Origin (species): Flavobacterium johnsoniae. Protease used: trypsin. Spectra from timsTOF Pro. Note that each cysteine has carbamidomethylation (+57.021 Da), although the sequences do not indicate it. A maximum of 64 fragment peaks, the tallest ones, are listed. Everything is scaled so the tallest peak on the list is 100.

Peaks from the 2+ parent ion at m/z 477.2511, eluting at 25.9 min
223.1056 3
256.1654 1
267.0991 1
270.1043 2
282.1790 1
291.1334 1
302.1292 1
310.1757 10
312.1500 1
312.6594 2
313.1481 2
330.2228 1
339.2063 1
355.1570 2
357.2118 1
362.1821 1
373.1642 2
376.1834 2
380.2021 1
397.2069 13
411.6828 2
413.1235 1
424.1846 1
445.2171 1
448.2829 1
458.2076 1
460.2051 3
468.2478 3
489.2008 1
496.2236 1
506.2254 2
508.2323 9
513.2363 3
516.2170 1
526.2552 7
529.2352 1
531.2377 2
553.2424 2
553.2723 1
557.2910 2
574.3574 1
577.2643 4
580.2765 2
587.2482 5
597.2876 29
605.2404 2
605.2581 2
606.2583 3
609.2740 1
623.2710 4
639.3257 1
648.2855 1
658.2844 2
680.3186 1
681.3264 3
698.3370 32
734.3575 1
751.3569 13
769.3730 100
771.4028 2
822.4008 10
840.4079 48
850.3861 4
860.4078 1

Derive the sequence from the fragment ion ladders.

The neutral mass calculated from the precursor m/z 477.2511 and charge 2+ is 952.488 Da.

y ladder, starting at 19.018 for water plus a proton, read from the C-terminus:
y2 310.1757: +291.1579 = a gap that may be K + Y (this step gives no order)
y3 397.2069: +87.0312 = S
y4 526.2552: +129.0483 = E
y5 597.2876: +71.0324 = A
y6 698.3370: +101.0494 = T
y7 769.3730: +71.0360 = A
y8 840.4079: +71.0349 = A
The gap from the last y ion to the whole peptide (MH+) is 113.09, which corresponds to L/I

Take a proton (1.007) as the start and read the b series from the N-terminus:
b? 256.1654: +255.1581 = a gap that may be R + V (this step gives no order)
b? 357.2118: +101.0464 = T
b? 557.2910: +200.0792 = a gap that may be A + E (this step gives no order)
Remaining mass between the last b ion and MH+ - H2O: 378.19 = unidentified residues

What the steps support is LAATAES[291.1579]; they leave the rest open. Leu and Ile weigh the same, so both are written L.

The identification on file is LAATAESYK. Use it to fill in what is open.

The gap of 291.1579 is YK, calculated 291.158.
Its calculated mass is 952.487 Da, and the precursor gives 952.488.

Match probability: 99%
Peak annotations: b3 256.1654, y2 310.1757, b4-H2O 339.2063, b4 357.2118, y7-H2O++ 376.1834, y3 397.2069, precursor-H2O++ 468.2478, y4 526.2552, b6 557.2910, y5 597.2876, y6-H2O 680.3186, y6 698.3370, y7-H2O 751.3569, y7 769.3730, y8-H2O 822.4008, y8 840.4079